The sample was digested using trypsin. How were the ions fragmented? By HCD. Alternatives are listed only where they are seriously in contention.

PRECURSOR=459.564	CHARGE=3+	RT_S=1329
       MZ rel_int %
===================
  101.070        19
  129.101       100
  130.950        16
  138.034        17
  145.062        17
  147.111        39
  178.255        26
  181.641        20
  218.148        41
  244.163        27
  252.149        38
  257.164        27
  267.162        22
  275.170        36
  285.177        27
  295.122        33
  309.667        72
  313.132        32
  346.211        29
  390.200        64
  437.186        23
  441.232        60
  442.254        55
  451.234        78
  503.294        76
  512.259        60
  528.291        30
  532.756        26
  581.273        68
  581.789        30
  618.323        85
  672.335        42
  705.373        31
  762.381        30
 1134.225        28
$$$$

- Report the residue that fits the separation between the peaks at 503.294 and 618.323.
  The distance between the peaks is 115.029, which fits the residue mass of asparagine (N) with deamidation, 115.027.

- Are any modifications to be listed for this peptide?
  Yes: deamidation on N10.

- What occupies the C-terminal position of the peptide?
  K, lysine.

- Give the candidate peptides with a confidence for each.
  KSPSAGSGSN[Deamidated]GGNKK
Assignment confidence: 0.99

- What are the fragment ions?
  * 129.10 = y1-H2O
* 618.32 = y6
* 503.29 = y5
* 309.67 = y6²⁺
* 581.27 = y13²⁺
* 672.34 = b8
* 147.11 = y1
* 252.15 = y5²⁺
* 762.38 = y8
* 532.76 = y12²⁺